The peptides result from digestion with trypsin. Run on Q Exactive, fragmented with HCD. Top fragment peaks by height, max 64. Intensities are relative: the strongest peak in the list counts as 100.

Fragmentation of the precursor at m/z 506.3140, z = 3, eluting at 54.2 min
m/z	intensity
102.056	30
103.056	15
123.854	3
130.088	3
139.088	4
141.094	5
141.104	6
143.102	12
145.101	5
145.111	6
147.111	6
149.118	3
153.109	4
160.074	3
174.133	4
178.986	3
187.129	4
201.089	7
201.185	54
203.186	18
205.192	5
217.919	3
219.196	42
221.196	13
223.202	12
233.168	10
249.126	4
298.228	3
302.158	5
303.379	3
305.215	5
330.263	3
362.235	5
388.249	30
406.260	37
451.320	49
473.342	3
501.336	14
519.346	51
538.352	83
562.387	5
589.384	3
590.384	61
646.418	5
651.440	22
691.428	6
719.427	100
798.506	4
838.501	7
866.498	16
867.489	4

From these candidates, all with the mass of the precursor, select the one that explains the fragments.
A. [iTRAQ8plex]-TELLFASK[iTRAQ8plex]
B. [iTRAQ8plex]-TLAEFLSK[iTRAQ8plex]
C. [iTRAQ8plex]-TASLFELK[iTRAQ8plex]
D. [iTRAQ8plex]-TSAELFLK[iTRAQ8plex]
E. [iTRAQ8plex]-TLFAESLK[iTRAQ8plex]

Answer: B

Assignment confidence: 0.90
Peak identities:
719.427  b4
538.352  y2
590.384  b3
519.346  b2
451.320  y1
406.260  b1
102.056  E immonium
651.440  y3
866.498  b5
501.336  b2-H2O
201.089  AE internal
838.501  a5
691.428  a4
305.215  intact tag
562.387  a3
798.506  y4